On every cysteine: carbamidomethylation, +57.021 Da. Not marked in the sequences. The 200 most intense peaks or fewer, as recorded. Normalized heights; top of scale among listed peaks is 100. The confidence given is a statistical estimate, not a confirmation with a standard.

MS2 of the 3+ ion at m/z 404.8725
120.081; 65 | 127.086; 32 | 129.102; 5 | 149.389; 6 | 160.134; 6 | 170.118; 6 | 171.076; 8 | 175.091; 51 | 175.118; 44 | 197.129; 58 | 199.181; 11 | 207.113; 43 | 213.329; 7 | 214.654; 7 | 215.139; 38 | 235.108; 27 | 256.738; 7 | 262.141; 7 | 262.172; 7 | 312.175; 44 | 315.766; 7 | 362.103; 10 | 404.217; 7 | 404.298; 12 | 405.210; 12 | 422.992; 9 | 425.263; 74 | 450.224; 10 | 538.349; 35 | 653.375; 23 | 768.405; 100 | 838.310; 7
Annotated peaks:
* 175.12 = y1
* 312.18 = y2
* 425.26 = y3
* 538.35 = y4
* 653.38 = y5
* 768.41 = y6
* 450.22 = y7^2+
* 215.14 = a2
* 362.10 = internal MDD
Top hit: ELAMDDIIHR (99%)
Elemental formula: C51H85N15O17S
Intensity explained: 48%
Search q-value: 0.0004
Observed mass: 1211.596 Da
Order not shown by the fragments: E1-A3

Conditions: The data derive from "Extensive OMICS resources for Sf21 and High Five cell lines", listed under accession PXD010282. The study covers Spodoptera frugiperda and Trichoplusia ni. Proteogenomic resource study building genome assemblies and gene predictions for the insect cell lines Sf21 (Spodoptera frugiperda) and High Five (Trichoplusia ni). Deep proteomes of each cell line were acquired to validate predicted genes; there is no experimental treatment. Conditions of this sample: strain: High Five; material: cells; extract: tryptic peptides, high pH reversed-phase prefractionated; method: MaxQuant Andromeda peak list, HCD FTMS. The sample was digested using trypsin. These are deconvoluted peaks, so an ion of higher charge, the precursor included, can appear at its 1+ m/z.